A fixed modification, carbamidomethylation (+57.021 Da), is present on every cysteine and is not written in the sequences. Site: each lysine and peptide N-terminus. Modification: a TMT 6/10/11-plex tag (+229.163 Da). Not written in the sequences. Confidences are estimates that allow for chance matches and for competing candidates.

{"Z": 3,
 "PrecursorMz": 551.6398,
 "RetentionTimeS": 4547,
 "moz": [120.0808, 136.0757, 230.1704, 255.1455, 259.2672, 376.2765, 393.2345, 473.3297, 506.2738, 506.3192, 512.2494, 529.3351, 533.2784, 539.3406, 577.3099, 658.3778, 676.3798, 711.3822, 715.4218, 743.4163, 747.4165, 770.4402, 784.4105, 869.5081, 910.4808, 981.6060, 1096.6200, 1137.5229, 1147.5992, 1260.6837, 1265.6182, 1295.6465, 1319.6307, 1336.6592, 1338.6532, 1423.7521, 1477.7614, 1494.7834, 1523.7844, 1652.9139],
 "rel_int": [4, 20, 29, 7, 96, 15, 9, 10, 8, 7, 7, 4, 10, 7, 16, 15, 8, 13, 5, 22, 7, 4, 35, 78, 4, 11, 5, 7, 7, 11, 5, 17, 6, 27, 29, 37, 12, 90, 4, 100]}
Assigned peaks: no ion series assigned
Candidates: none found

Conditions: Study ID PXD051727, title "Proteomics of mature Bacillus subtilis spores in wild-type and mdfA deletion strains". The sample was taken from Bacillus subtilis PY79. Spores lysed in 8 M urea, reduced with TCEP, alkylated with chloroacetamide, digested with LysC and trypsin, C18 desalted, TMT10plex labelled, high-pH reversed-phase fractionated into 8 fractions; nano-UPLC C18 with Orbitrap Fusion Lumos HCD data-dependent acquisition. Experimental condition: strain: PY79; material: mature spores; extract: high pH reversed-phase peptide fraction; fraction: 5. Enzyme: trypsin.